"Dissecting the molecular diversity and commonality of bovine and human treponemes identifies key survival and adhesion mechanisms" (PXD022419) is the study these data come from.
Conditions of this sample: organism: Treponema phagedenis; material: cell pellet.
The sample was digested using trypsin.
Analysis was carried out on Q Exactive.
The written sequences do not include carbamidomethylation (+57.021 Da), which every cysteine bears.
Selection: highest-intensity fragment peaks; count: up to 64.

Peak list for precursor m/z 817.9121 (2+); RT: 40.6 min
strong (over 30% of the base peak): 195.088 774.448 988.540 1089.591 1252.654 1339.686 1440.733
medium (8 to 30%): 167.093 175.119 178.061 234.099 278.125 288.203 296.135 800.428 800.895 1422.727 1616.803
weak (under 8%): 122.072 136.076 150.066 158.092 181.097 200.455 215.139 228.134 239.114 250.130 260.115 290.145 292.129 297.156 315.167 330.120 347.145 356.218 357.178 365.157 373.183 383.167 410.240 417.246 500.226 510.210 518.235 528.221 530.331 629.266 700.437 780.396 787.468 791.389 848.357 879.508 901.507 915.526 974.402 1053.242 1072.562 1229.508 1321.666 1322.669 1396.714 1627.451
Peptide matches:
#1 GHTSYTSNSGLLELR 99%
Modified residues: none | Formula: C69H111N21O25 | Precursor error: +2.2 ppm | Share of listed intensity explained: 74% | Cleavages seen: 12 of 14 | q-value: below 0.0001
Fragment ions:
136.076	Imm-Y
158.092	y1-NH3
167.093	a2
175.119	y1
195.088	b2
239.114	internal HT
278.125	b3-H2O
288.203	y2
296.135	b3
356.218	internal LLE
365.157	b4-H2O
383.167	b4
417.246	y3
528.221	b5-H2O
530.331	y4
629.266	b6-H2O
700.437	y6
780.396	y14-H2O^2
787.468	y7
848.357	b8
901.507	y8
974.402	b10-H2O
988.540	y9
1072.562	y10-NH3
1089.591	y10
1252.654	y11
1321.666	y12-H2O
1322.669	y12-NH3
1339.686	y12
1422.727	y13-H2O
1440.733	y13